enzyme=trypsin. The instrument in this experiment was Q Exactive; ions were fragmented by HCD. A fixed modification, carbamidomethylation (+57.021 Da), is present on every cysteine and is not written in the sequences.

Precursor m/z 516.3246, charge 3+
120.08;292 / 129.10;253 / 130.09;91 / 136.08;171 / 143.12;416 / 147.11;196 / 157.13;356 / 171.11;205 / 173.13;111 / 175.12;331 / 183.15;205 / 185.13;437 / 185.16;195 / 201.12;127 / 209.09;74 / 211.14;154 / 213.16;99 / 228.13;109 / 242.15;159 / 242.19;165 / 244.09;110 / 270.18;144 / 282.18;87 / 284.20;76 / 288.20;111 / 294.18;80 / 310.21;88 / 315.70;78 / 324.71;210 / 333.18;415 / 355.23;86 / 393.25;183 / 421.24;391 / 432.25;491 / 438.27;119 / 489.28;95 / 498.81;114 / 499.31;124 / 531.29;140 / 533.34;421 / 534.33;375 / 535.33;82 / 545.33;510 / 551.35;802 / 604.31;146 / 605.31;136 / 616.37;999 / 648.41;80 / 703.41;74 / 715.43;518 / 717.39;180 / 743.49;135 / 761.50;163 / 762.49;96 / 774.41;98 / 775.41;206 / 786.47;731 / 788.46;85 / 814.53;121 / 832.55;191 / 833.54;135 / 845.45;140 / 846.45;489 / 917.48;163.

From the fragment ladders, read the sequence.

The precursor appears at m/z 516.3246 with charge 3+; its neutral mass is 1545.952 Da.

In the y series, reading runs from the C-terminus and begins at water plus a proton (19.018):
y1 147.11: +128.09 = K
y? 333.18: +186.07 = maybe W, or A + D, or E + G; order not shown
y? 432.25: +99.07 = V
y? 545.33: +113.08 = L/I
y? 616.37: +71.04 = A
y? 715.43: +99.06 = V
y? 786.47: +71.04 = A
Final y -> MH+: 760.49 = a stretch of undetermined residues

b series, reading in from the N-terminus, initial value a proton (1.007):
b? 438.27: +437.26 = a stretch of undetermined residues
b? 551.35: +113.08 = L/I
b? 648.41: +97.06 = P
b? 761.50: +113.09 = L/I

Partial sequence: <gap 437.26>LPLAVALV<gap 186.07>K. Any L could be I.

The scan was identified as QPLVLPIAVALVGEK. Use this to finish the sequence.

QPLV weighs 437.264, for the gap of 437.26.
GE weighs 186.064, for the gap of 186.07.
Its calculated mass is 1545.949 Da, and the precursor gives 1545.952.

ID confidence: very high, 99%
Matched peaks: 129.10 [y1-H2O] | 130.09 [y1-NH3] | 143.12 [AV-CO internal] | 147.11 [y1] | 171.11 [AV internal] | 183.15 [PL-CO internal] | 185.16 [LV-CO internal] | 209.09 [b2-NH3] | 211.14 [PL internal] | 213.16 [LV internal] | 242.15 [AVA internal] | 270.18 [LVG internal] | 282.18 [PIA internal] | 284.20 [IAV internal] | 310.21 [PLV internal] | 333.18 [y3] | 355.23 [IAVA internal] | 421.24 [b4-NH3] | 432.25 [y4] | 438.27 [b4] | 498.81 [y10²⁺] | 533.34 [b5-H2O] | 534.33 [b5-NH3] | 545.33 [y5] | 551.35 [b5] | 616.37 [y6] | 648.41 [b6] | 715.43 [y7] | 743.49 [b7-H2O] | 761.50 [b7] | 786.47 [y8]
Probable second peptide in the scan: LAAGLDNVTR/2 at m/z 515.29, with 175.12 [y1] | 185.13 [b2] | 489.28 [y4] | 717.39 [y6] | 774.41 [y7] | 845.45 [y8]